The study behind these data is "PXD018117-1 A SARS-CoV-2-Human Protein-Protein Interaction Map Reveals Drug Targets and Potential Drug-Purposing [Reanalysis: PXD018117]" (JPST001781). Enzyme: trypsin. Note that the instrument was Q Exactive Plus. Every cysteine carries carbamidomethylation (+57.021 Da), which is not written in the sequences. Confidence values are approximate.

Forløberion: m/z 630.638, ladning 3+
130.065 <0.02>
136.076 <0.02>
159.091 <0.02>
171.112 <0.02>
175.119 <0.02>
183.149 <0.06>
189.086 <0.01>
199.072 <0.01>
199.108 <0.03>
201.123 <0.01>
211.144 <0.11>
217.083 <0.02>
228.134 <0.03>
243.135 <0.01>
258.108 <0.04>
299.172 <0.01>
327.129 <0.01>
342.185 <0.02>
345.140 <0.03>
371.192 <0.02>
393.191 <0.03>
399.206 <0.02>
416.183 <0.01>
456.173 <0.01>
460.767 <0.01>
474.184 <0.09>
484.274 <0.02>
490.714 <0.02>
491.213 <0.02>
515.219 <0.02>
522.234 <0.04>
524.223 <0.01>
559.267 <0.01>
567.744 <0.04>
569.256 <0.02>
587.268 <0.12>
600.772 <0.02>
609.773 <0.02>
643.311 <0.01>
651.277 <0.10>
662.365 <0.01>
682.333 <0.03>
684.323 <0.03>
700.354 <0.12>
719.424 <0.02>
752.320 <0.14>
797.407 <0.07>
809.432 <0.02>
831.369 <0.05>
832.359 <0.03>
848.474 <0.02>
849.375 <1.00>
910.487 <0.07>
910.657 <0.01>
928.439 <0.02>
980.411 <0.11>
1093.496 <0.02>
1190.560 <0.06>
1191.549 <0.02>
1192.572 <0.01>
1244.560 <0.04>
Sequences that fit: {"SEQEIIPLMPTEEMSR": 0.99}
Elemental formula: C79H132N20O29S2; Monoisotopic mass: 1888.8911 Da; Matched intensity: 85%; Precursor neutral mass: 1888.892 Da; Stretches of unproven order: S1-E2, M14-S15
Annotated peaks: 171.112 [int. PT-28] | 175.119 [y1] | 183.149 [int. IP-28] | 189.086 [a2] | 199.072 [b2-18] | 199.108 [int. PT] | 211.144 [int. IP] | 217.083 [b2] | 243.135 [int. EI] | 258.108 [int. EQ] | 327.129 [b3-18] | 342.185 [int. PLM] | 345.140 [b3] | 371.192 [int. QEI] | 393.191 [y3] | 416.183 [y7-18^2] | 456.173 [b4-18] | 474.184 [b4] | 484.274 [int. QEII] | 490.714 [y8^2] | 491.213 [y8^2 13C] | 522.234 [y4] | 569.256 [b5-18] | 587.268 [b5] | 643.311 [y11-18^2] | 651.277 [y5] | 682.333 [b6-18] | 700.354 [b6] | 752.320 [y6] | 797.407 [b7] | 831.369 [y7-18] | 832.359 [y7-17] | 849.375 [y7] | 910.487 [b8] | 980.411 [y8] | 1093.496 [y9] | 1190.560 [y10]